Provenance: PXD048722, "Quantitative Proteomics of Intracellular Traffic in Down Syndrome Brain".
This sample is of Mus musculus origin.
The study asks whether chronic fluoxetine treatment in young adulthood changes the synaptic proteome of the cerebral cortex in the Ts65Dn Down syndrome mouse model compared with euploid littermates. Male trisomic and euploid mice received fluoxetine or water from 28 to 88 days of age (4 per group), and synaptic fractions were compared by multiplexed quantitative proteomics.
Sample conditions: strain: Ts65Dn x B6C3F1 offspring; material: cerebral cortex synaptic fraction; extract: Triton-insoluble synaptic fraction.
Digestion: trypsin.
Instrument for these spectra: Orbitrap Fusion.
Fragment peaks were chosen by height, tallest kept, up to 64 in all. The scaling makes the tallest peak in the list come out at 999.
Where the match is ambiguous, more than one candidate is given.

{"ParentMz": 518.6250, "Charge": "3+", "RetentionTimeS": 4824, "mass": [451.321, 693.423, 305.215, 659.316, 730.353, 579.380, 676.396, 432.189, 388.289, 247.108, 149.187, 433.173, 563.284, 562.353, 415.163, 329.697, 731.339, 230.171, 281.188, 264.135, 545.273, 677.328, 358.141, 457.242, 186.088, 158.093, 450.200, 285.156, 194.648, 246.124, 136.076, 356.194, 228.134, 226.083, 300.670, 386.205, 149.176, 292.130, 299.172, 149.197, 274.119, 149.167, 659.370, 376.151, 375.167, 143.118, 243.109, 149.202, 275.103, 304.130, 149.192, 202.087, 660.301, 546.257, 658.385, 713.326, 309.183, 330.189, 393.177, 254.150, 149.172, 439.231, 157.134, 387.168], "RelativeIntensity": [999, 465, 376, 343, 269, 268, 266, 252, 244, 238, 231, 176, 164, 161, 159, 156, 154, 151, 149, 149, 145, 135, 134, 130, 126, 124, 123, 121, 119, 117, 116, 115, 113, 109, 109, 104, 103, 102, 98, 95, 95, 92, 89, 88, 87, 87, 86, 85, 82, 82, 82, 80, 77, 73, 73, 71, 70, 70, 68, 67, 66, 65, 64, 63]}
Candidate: QYTGINAINQK[TMTpro]
Confidence: very strong
Modified residues: a TMTpro tag on K11; Chemical formula: C62[13C]7H113N17[15N]2O21; Theoretical neutral mass: 1552.8534 Da; Share of listed intensity explained: 64%; Cleavages seen: 8 of 10; Taxon: Mus musculus; Observed mass: 1552.853 Da; Residues whose order the peaks leave open: Q1-Y2, A7-I8
Explained peaks: 451.321 -> y_1, 579.380 -> y_2, 693.423 -> y_3, 292.130 -> b_2, 393.177 -> b_3, 450.200 -> b_4, 563.284 -> b_5, 677.328 -> b_6, 562.353 -> y_2-NH3, 676.396 -> y_3-NH3, 274.119 -> b_2-H2O, 275.103 -> b_2-NH3, 375.167 -> b_3-H2O, 376.151 -> b_3-NH3, 432.189 -> b_4-H2O, 433.173 -> b_4-NH3, 545.273 -> b_5-H2O, 546.257 -> b_5-NH3, 659.316 -> b_6-H2O, 660.301 -> b_6-NH3, 730.353 -> b_7-H2O, 731.339 -> b_7-NH3, 264.135 -> a_2, 158.093 -> internal-NA-CO, 186.088 -> internal-NA, 228.134 -> internal-IN, 243.109 -> internal-NQ, 285.156 -> internal-GIN, 299.172 -> internal-INA, 356.194 -> internal-INQ, 386.205 -> internal-TGIN, 136.076 -> imm. Y, 305.215 -> tag ion